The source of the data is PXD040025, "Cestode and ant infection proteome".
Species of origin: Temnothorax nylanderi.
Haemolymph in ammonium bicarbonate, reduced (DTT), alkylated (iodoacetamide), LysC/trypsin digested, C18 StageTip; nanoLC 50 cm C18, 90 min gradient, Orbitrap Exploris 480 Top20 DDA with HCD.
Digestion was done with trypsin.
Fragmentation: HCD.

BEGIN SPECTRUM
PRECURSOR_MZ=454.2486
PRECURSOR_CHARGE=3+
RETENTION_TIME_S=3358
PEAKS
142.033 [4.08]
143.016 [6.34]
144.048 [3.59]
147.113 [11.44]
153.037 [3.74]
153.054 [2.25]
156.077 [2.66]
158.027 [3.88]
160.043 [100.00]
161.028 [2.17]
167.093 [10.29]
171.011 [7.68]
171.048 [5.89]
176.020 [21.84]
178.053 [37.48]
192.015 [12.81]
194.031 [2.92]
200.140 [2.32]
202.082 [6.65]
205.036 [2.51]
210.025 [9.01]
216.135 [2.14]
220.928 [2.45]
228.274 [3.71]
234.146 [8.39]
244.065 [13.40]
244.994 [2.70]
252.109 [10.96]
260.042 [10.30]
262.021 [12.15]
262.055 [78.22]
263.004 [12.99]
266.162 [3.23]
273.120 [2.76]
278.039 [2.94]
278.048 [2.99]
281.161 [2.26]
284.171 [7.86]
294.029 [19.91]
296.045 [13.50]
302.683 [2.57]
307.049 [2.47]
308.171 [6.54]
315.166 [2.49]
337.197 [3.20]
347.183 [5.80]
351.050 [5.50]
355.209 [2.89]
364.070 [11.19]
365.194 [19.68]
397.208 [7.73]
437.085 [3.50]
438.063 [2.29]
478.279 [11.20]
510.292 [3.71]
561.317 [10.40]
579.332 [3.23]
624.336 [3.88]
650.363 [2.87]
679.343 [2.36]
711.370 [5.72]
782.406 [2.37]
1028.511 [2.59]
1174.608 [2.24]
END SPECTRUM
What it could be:
1) (+57.02)-HGILTASNLYSK [tentative]
2) H(+57.02)GILTASNLYSK [doubtful]
Precursor neutral mass: 1359.724 Da
Peak assignments (first sequence):
y1: 147.113
y2: 234.146
y3: 397.208
y4: 510.292
y5: 624.336
y6: 711.370
y7: 782.406
b2: 252.109
b3: 365.194
b4: 478.279
b6: 650.363
y2-H2O: 216.135
b3-H2O: 347.183
b5-H2O: 561.317
b5-H2O 2+: 281.161
a1: 167.093
a3: 337.197
ASN internal: 273.120
SNL internal: 315.166